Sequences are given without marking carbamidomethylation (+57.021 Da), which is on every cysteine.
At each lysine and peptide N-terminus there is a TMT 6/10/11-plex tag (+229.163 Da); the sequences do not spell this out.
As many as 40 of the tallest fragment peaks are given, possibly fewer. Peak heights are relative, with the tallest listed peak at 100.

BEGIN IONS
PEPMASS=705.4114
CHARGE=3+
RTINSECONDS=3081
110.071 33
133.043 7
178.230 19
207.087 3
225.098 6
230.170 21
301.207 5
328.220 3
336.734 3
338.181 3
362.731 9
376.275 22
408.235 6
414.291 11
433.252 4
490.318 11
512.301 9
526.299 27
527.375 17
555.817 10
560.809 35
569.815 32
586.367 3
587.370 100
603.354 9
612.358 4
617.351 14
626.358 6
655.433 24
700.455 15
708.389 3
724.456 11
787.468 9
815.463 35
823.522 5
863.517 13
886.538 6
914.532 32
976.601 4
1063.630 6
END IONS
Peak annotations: y1 +K at 376.275, y2 +N at 490.318, y3 +P at 587.370, y4 +I at 700.455, y5 +Y at 863.517, y6 +I at 976.601, y7 +S at 1063.630, b1 +A at 301.207, b2 +L at 414.291, b3 +L at 527.375, b4 +Q at 655.433, b5 +C at 815.463, b6 +V at 914.532, b7^2 +H at 526.299, b8^2 +S at 569.815, b9^2 +I at 626.358, b8-H2O^2 at 560.809, b9-H2O^2 at 617.351, a5 at 787.468, a6 at 886.538, int. HS-H2O at 207.087, int. HS at 225.098, int. HSI at 338.181, H immonium at 110.071, C(cam) immonium at 133.043, cleaved tag at 230.170
Potential peptides:
* ALLQCVHSIYIPNK (0.99)
Modifications: only the fixed ones
Calculated monoisotopic mass: 2113.2124 Da
Intensity explained: 84%
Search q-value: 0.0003
Protein's organism: Rattus norvegicus
Order taken from the database: none

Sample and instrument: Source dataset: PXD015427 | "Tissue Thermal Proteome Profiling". Biological source: Rattus norvegicus. Protease used: trypsin. Fragmentation: HCD; instrument: Q Exactive.